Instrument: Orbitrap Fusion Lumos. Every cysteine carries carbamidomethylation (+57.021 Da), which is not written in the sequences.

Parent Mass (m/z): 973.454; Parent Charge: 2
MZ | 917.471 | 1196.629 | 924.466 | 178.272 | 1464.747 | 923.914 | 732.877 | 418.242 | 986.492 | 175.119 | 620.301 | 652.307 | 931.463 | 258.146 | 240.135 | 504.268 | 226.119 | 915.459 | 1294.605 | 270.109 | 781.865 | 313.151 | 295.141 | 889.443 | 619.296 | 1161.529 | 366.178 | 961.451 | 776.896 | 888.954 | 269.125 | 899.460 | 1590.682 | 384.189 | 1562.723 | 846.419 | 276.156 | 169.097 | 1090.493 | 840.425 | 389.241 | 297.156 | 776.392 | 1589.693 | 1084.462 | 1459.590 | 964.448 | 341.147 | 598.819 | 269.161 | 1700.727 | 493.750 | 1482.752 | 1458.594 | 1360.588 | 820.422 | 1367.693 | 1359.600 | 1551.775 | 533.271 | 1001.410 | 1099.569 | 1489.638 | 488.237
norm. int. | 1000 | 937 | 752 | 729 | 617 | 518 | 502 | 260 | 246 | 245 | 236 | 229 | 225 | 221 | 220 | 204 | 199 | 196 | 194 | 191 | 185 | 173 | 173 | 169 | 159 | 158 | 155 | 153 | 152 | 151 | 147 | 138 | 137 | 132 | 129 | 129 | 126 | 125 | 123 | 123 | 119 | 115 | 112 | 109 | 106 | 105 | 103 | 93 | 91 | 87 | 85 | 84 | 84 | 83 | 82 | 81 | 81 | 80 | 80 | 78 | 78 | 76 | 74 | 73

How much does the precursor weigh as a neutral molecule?
The expression (m/z − 1.00728) × 2 evaluates to 1944.893 Da.

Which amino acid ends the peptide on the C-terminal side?
That is arginine (R).

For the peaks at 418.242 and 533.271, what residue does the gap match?
The spacing of 115.029 matches aspartate (D), whose residue mass is 115.027.

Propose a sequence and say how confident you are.
APGASPGNPLS(ph)PSLSDKDR (firm)

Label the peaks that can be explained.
{"169.097": "b2", "175.119": "y1", "226.119": "b3", "269.125": "int PGN", "269.161": "a4", "297.156": "b4", "313.151": "int PGAS", "366.178": "b5-H2O", "384.189": "b5", "418.242": "y3", "493.750": "y9-H3PO4^2", "533.271": "y4", "598.819": "y11-H3PO4^2", "620.301": "y5", "652.307": "b8", "732.877": "y14-H3PO4^2", "776.392": "y15-H3PO4^2", "776.896": "y15-H3PO4^2 13C", "781.865": "y14^2", "820.422": "y7", "840.425": "y17-H3PO4^2", "888.954": "y18-H3PO4^2", "889.443": "y18-H3PO4^2 13C", "899.460": "y8-H2O", "917.471": "y8", "924.466": "precursor-H3PO4^2", "931.463": "b11-H3PO4", "964.448": "precursor-H2O^2", "986.492": "y9-H3PO4", "1084.462": "y9", "1099.569": "y10-H3PO4", "1196.629": "y11-H3PO4", "1294.605": "y11", "1367.693": "y13-H3PO4", "1464.747": "y14-H3PO4", "1551.775": "y15-H3PO4", "1562.723": "y14"}

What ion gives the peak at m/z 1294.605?
At m/z 1294.605 the ion is y11, which denotes the last 11 residues (PLSPSLSDKDR), charge 1+.

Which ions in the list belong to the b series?
b2, b3, b4, b5 and b8.